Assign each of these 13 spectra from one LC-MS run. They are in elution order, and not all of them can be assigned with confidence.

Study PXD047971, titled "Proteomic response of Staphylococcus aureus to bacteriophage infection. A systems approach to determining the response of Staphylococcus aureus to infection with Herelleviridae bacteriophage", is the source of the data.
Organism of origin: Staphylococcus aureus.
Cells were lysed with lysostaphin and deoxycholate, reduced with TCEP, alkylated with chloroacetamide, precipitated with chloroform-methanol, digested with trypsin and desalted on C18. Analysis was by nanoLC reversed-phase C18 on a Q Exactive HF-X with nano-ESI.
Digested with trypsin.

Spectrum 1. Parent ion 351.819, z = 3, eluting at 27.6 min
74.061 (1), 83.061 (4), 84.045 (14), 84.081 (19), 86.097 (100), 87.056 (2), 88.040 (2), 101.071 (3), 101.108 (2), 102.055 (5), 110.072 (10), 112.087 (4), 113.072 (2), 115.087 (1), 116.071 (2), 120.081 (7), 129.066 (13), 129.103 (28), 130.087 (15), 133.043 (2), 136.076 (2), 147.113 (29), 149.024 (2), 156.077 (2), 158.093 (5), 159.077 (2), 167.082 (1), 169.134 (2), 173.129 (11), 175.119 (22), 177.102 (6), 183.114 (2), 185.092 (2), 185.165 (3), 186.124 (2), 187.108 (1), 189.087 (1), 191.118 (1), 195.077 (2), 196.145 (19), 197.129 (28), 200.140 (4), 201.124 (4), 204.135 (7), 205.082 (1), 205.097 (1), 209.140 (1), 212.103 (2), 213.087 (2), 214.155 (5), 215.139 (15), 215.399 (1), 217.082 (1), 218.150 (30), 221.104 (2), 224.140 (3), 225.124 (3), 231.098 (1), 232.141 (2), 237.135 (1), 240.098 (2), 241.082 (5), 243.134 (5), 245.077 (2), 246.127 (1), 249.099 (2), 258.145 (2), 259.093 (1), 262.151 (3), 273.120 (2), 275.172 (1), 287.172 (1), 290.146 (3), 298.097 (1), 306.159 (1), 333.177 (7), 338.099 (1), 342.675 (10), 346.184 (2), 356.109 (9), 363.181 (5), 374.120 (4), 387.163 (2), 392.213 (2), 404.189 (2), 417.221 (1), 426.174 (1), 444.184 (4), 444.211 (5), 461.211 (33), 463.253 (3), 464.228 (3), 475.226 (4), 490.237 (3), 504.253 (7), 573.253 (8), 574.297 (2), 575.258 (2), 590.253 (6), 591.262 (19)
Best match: QHEM(ox)SYSR, 0.40
Neutral mass: 1052.435 Da
What each peak is:
mz,ion
175.119,y1
262.151,y2
158.093,y1-NH3
249.099,b2-NH3
101.071,a1
84.045,imm. E-H2O
102.055,imm. E
110.072,imm. H
112.087,imm. R-NH3
136.076,imm. Y

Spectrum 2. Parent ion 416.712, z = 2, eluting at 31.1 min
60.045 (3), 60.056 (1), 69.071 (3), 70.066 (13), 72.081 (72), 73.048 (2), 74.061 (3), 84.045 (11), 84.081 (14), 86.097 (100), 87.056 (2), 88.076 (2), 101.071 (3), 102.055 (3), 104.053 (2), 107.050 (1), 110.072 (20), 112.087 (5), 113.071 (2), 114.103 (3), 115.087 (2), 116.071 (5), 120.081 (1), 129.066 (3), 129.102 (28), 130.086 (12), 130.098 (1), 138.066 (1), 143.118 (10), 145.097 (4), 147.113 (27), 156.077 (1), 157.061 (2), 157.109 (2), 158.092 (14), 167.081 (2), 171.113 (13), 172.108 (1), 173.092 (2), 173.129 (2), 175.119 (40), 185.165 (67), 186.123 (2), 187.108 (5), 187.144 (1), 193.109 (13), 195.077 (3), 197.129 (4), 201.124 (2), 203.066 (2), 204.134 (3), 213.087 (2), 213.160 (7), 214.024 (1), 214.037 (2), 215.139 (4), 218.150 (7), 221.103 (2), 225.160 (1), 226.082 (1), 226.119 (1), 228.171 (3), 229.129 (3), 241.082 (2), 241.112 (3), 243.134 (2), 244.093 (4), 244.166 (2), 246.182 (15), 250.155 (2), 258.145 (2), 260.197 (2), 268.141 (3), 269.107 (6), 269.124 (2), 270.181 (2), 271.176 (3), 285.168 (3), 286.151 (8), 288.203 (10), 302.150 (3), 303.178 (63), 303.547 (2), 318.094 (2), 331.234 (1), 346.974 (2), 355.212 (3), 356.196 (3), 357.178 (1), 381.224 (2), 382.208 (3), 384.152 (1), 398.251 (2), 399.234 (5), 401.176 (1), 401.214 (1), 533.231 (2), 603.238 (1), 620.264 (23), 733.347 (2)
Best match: VISDDQR, 0.65
Neutral mass: 831.409 Da
What each peak is:
mz,ion
175.119,y1
303.178,y2
533.231,y4
620.264,y5
733.347,y6
213.160,b2
157.109,y1-H2O
158.092,y1-NH3
285.168,y2-H2O
286.151,y2-NH3
401.176,y3-NH3
603.238,y5-NH3
185.165,a2
173.129,int(IS-CO)
201.124,int(IS)
203.066,int(SD)
244.093,int(DQ)
318.094,int(SDD)
60.045,imm. S
72.081,imm. V
84.045,imm. Q-NH3
86.097,imm. L/I
101.071,imm. Q
112.087,imm. R-NH3

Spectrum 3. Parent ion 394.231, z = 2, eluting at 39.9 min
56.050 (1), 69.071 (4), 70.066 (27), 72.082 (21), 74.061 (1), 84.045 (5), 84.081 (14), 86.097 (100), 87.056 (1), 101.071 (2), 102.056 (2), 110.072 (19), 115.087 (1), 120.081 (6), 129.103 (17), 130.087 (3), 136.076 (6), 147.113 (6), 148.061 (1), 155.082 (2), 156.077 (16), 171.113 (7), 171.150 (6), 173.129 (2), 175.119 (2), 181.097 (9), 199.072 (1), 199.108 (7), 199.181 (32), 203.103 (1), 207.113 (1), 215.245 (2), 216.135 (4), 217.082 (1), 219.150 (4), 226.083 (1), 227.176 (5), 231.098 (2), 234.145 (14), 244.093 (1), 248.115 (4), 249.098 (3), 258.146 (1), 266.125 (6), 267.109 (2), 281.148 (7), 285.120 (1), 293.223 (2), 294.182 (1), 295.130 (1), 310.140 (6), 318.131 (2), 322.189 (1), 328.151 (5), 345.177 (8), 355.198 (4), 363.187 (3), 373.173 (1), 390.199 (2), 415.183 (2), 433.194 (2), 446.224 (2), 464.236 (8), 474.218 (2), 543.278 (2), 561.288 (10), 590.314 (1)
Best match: ILPTESK, 0.85
Explained intensity: 70%
Neutral mass: 786.447 Da
Order taken from the database: none
What each peak is:
mz,ion
147.113,y1
234.145,y2
363.187,y3
464.236,y4
561.288,y5
281.148,y5(2+)
227.176,b2
129.103,y1-H2O
130.087,y1-NH3
216.135,y2-H2O
345.177,y3-H2O
446.224,y4-H2O
543.278,y5-H2O
199.181,a2
171.113,int(PT-CO)
181.097,int(PT-H2O)
199.072,int(ES-H2O)
199.108,int(PT)
203.103,int(TE-CO)
217.082,int(ES)
231.098,int(TE)
310.140,int(PTE-H2O)
318.131,int(TES)
328.151,int(PTE)
415.183,int(PTES)
70.066,imm. P
74.061,imm. T
84.045,imm. E-H2O
84.081,imm. K-NH3
86.097,imm. L/I
102.056,imm. E

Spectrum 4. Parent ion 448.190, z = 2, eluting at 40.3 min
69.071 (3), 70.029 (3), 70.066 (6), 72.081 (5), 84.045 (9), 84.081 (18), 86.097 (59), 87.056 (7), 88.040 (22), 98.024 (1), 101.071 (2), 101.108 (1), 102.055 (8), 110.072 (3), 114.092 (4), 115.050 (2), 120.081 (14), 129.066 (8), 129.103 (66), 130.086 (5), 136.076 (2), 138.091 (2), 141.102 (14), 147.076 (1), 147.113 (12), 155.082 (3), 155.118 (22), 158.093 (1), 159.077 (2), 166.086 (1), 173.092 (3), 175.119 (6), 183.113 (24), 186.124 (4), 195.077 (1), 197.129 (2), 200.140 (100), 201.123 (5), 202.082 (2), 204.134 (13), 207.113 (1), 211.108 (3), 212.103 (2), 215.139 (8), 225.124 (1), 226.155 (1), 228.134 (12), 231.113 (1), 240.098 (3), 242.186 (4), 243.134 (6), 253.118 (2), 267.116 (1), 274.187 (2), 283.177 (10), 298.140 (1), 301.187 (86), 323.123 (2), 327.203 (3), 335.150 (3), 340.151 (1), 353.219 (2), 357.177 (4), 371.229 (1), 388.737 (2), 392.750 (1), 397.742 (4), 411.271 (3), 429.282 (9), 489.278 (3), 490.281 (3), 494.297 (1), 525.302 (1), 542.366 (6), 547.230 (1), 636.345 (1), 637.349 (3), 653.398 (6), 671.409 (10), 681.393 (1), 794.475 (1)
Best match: no confident match
Neutral mass: 894.365 Da

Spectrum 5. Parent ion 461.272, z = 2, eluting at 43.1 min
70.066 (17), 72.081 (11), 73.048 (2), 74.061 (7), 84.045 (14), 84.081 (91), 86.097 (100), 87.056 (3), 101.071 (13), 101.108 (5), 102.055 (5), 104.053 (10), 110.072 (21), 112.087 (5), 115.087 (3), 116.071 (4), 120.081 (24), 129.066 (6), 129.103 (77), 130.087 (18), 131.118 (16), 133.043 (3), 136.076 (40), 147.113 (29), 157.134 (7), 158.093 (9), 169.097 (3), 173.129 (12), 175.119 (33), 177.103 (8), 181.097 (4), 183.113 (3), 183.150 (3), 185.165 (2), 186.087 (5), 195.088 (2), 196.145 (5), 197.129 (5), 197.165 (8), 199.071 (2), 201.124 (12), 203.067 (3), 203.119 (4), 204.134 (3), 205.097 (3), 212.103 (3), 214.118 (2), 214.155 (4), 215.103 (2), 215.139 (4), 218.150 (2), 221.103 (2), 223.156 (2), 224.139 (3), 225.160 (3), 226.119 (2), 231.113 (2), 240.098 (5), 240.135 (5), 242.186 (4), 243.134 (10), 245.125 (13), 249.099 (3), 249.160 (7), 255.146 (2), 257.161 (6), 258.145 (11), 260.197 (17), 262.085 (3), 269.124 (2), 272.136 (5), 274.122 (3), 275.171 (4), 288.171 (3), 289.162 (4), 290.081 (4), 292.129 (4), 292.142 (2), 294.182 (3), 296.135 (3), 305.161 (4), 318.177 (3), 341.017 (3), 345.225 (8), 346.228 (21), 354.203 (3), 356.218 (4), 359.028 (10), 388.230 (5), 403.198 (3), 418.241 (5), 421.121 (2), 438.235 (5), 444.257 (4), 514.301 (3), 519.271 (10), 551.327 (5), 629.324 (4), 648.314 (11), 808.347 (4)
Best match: KLELYQK, 0.85
Explained intensity: 46%
Neutral mass: 920.529 Da
Order taken from the database: K1-L2, E3-L4
What each peak is:
mz,ion
147.113,y1
275.171,y2
438.235,y3
242.186,b2
129.103,y1-H2O
130.087,y1-NH3
257.161,y2-H2O
258.145,y2-NH3
225.160,b2-NH3
354.203,b3-NH3
101.108,a1
356.218,int(LEL)
84.045,imm. E-H2O
84.081,imm. K-NH3
86.097,imm. L/I
101.071,imm. Q
102.055,imm. E
136.076,imm. Y

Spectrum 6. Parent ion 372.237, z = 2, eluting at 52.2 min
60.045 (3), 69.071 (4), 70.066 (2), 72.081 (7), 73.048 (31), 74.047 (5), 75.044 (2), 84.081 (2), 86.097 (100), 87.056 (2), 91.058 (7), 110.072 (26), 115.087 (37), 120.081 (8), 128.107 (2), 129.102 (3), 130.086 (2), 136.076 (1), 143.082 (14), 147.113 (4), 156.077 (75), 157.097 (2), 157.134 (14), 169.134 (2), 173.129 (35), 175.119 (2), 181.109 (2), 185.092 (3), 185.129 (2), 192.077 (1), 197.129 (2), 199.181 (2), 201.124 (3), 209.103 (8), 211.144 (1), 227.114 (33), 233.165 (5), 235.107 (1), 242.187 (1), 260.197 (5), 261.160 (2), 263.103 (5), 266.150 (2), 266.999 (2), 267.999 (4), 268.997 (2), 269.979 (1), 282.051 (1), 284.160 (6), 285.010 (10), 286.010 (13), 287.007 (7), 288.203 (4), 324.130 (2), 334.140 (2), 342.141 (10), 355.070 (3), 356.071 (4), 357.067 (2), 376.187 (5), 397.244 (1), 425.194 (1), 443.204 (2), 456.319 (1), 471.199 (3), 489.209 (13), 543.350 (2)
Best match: SISPVLK, 0.25
Neutral mass: 742.459 Da
What each peak is:
mz,ion
147.113,y1
260.197,y2
456.319,y4
543.350,y5
201.124,b2
129.102,y1-H2O
130.086,y1-NH3
242.187,y2-H2O
60.045,a1
173.129,a2
266.150,int(SPV-H2O)
284.160,int(SPV)
397.244,int(ISPV)
70.066,imm. P
72.081,imm. V
84.081,imm. K-NH3
86.097,imm. L/I

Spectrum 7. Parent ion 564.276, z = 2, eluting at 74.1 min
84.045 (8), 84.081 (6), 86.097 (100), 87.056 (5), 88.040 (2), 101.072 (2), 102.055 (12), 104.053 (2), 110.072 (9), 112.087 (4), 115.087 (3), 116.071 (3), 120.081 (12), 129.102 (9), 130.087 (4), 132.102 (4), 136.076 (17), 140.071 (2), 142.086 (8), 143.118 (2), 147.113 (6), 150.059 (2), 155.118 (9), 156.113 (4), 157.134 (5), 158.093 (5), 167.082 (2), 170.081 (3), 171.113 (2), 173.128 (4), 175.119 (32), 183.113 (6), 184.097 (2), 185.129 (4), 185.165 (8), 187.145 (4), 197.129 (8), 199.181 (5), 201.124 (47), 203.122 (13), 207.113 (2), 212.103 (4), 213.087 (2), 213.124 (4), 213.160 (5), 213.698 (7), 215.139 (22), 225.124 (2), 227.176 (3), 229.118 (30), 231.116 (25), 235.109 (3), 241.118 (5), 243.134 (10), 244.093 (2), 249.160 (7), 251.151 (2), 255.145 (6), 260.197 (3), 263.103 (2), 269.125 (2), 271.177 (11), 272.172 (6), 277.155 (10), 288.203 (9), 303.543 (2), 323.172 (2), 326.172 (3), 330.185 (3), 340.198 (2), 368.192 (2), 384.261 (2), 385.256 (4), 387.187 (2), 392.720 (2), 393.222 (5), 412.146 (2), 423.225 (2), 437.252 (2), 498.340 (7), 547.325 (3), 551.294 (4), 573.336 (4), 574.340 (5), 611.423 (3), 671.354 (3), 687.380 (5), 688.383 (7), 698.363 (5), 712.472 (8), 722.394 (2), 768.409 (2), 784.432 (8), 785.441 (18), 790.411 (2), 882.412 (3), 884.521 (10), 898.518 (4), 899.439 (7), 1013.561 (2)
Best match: no peptide assigned
Neutral mass: 1126.537 Da

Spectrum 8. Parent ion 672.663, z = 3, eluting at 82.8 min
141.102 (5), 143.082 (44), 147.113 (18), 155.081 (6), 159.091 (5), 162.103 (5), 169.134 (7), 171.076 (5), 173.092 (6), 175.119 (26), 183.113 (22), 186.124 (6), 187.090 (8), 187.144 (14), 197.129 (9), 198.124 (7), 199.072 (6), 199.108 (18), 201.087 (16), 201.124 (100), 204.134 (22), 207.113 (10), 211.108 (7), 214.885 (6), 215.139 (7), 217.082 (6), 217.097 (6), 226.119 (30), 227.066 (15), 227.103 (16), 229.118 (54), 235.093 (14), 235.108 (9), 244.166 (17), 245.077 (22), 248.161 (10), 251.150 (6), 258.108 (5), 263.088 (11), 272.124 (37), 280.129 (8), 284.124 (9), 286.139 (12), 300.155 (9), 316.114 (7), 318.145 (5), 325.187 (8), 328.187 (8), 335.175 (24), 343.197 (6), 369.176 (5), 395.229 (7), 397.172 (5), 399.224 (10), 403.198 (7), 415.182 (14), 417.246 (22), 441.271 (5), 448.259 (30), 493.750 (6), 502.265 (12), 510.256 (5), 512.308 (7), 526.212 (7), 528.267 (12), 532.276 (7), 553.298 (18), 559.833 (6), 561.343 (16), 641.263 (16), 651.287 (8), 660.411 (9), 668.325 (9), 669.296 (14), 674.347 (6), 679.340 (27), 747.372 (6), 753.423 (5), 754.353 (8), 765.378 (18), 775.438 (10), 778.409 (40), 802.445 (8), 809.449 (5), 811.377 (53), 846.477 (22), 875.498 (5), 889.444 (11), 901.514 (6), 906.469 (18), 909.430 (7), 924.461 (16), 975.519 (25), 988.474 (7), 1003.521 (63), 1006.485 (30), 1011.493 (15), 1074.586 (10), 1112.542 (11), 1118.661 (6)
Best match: not identified
Neutral mass: 2014.967 Da
A peptide near this m/z would explain some peaks: AAEVEADVILMGK [z=2] - b2 143.082, y1 147.113, y2 204.134, b3 272.124, y3 335.175, y4 448.259, y5 561.343, y6 660.411, y7 775.438, y8 846.477, y9 975.519, y10 1074.586

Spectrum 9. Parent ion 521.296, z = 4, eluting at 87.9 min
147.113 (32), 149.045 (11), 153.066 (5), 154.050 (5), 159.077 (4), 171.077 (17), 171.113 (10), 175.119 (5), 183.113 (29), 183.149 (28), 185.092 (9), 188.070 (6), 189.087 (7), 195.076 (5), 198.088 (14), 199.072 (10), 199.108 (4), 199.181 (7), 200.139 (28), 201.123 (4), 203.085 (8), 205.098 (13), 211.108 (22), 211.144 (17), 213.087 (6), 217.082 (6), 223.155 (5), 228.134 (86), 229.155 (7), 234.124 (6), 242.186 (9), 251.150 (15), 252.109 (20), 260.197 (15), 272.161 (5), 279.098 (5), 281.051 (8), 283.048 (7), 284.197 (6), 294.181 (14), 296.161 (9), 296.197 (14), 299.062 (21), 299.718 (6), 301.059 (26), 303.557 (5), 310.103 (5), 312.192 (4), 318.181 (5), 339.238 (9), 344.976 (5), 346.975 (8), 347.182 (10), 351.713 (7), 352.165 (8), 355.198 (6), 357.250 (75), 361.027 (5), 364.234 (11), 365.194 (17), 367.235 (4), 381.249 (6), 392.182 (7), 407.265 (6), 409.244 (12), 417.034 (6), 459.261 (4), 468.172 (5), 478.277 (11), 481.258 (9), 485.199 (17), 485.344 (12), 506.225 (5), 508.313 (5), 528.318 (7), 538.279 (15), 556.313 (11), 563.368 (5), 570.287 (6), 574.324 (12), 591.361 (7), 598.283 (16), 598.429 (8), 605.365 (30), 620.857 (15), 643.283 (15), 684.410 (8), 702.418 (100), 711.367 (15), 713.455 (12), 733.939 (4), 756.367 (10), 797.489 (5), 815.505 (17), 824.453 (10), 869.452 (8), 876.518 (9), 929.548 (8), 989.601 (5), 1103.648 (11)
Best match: QSETGILLHNIYDLKPLK, 0.50; alternatively QSETGIILHNIYDLKPLK, 0.50
The sequence fits with Ile and with Leu.
Neutral mass: 2081.155 Da
What each peak is for the leading candidate:
mz,ion
147.113,y1
260.197,y2
357.250,y3
485.344,y4
598.429,y5
299.718,y5(2+)
713.455,y6
876.518,y7
989.601,y8
1103.648,y9
620.857,y10(2+)
733.939,y12(2+)
242.186,y2-H2O
339.238,y3-H2O
198.088,b2-H2O
199.072,b2-NH3
485.199,b5-H2O
598.283,b6-H2O
711.367,b7-H2O
824.453,b8-H2O
481.258,b9-H2O(2+)
538.279,b10-H2O(2+)
272.161,int(TGI)
284.197,int(GIL)
364.234,int(LLH)
365.194,int(LHN)
392.182,int(IYD)
478.277,int(LLHN)
506.225,int(NIYD)

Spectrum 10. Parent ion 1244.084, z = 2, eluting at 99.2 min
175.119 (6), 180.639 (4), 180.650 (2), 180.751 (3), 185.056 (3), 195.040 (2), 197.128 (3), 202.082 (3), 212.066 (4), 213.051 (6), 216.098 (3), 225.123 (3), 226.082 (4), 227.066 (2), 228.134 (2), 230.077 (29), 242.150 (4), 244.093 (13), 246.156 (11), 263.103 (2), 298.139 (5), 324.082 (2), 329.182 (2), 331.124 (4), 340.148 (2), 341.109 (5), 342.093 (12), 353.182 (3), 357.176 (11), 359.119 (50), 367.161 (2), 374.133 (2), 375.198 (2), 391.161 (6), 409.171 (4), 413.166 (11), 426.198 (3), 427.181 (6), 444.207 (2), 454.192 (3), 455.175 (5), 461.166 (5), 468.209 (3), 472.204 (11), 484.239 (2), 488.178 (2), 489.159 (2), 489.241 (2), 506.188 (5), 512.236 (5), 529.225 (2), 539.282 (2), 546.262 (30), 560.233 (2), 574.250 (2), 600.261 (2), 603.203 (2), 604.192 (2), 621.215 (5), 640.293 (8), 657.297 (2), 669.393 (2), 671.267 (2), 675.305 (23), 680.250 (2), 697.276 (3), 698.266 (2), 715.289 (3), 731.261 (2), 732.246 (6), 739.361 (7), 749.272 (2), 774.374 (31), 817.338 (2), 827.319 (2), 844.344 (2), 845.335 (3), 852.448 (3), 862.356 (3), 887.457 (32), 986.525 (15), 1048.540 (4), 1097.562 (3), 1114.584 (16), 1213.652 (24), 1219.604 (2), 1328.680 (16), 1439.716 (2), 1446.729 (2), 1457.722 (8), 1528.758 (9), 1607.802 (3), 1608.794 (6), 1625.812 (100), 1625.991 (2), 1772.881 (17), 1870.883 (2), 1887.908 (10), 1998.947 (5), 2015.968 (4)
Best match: QDLNEDM(ox)TVFDAVLSSDTTTLR, 0.90
Explained intensity: 22%
Neutral mass: 2486.153 Da
Order taken from the database: Q1-D2, N4-E5, M7-L21
What each peak is:
mz,ion
175.119,y1
1772.881,y16
1887.908,y17
244.093,b2
357.176,b3
600.261,b5
715.289,b6
1870.883,y17-NH3
1998.947,y18-H2O
226.082,b2-H2O
227.066,b2-NH3
340.148,b3-NH3
454.192,b4-NH3
697.276,b6-H2O
698.266,b6-NH3
216.098,a2
329.182,a3
341.109,int(NED-H2O)
359.119,int(NED)
472.204,int(DLNE)
Another precursor seems to contribute: SGAIINLSSVVGAVGNPGQANYVATK [z=2] - b7 669.393, y10 1048.540, y12 1219.604, y15 1446.729

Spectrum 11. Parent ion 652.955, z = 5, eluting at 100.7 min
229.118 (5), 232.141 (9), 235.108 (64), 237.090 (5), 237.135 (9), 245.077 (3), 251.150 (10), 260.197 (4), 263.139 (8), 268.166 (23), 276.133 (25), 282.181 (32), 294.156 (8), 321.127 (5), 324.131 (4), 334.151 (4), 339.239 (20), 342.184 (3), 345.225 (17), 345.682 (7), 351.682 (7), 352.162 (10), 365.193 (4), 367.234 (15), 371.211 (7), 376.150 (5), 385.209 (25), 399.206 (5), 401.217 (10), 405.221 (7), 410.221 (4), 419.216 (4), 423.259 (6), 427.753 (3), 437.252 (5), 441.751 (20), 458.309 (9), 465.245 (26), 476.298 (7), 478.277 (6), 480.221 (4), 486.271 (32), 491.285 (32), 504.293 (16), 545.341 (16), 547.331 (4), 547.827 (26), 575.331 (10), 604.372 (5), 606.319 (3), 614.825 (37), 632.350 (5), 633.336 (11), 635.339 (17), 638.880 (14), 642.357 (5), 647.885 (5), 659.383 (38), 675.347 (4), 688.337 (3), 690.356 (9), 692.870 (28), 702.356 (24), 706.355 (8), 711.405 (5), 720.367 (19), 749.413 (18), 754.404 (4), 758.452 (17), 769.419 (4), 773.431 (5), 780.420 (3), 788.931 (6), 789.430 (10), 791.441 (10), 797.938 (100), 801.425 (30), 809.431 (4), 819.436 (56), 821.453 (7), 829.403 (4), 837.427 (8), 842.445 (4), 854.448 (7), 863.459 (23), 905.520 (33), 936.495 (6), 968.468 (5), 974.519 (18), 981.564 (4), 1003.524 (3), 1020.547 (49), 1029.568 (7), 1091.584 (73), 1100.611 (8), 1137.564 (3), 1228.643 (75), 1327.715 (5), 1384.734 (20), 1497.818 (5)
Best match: HIVQPGHIVLISPVLDATMQHPEIPDYLK, 0.90
Explained intensity: 15%
Neutral mass: 3259.739 Da
Order taken from the database: H1-I2, V3-Q4, P13-L15, D16-H21, P22-I24, P25-D26, L28-K29
What each peak is:
mz,ion
260.197,y2
423.259,y3
635.339,y5
974.519,y8
829.403,y14(2+)
251.150,b2
478.277,b4
575.331,b5
632.350,b6
385.209,b7(2+)
441.751,b8(2+)
981.564,b9
491.285,b9(2+)
547.827,b10(2+)
604.372,b11(2+)
647.885,b12(2+)
638.880,b12-H2O(2+)
547.331,a5

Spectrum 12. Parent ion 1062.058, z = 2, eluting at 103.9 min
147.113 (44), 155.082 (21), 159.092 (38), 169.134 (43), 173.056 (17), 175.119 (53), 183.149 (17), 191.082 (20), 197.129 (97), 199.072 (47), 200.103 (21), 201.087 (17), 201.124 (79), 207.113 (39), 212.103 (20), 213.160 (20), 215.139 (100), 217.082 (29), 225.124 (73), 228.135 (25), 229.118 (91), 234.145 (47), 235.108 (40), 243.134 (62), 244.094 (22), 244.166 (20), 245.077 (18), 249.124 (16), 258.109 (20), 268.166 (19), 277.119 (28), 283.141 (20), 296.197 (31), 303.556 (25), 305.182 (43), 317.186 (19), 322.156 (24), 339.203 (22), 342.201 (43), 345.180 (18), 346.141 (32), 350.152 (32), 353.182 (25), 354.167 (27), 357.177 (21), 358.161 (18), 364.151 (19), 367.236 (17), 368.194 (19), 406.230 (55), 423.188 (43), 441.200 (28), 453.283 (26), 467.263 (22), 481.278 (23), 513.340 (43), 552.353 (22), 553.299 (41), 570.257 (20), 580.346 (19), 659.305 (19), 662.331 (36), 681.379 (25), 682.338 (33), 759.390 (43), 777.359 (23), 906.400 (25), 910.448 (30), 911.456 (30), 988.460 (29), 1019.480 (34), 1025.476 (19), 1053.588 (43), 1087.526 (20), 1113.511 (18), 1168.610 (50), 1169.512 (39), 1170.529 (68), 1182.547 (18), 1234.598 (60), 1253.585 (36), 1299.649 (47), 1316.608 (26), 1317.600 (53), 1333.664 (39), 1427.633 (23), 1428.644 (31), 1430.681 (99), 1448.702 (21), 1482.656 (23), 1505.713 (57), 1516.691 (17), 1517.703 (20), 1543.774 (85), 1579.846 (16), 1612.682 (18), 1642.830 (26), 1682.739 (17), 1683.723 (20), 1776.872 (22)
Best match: LGGGPVVIMMDATSIAHQGLR, 0.90
Explained intensity: 16%
Neutral mass: 2122.101 Da
Order taken from the database: L1-G3, G4-V6, A12-I15, A16-L20
What each peak is:
mz,ion
175.119,y1
681.379,y6
1053.588,y10
1168.610,y11
1299.649,y12
1430.681,y13
1543.774,y14
1642.830,y15
228.135,b3
481.278,b6
580.346,b7
453.283,a6
552.353,a7

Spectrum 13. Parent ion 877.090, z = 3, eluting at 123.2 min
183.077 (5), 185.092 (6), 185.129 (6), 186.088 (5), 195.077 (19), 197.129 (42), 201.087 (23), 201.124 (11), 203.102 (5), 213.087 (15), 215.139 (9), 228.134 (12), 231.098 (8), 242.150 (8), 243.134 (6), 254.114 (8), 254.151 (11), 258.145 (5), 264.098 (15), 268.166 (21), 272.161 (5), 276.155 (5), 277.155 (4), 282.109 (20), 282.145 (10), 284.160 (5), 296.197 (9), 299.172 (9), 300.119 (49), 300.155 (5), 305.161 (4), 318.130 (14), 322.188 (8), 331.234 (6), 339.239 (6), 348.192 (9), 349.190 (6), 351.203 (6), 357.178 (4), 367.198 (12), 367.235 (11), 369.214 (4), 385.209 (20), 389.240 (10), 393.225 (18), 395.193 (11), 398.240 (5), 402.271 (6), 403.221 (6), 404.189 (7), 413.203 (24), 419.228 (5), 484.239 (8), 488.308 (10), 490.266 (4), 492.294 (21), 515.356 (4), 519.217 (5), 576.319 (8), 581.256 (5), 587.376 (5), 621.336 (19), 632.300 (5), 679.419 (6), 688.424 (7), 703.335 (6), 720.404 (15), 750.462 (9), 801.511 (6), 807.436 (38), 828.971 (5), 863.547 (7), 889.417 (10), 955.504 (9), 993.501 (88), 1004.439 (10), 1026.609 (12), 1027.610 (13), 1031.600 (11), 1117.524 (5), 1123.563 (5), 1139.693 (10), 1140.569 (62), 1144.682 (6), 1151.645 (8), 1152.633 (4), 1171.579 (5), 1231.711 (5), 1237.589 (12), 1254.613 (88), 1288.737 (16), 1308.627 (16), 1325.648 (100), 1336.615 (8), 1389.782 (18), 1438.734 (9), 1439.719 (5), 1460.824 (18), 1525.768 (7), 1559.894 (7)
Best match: unidentified
Neutral mass: 2628.248 Da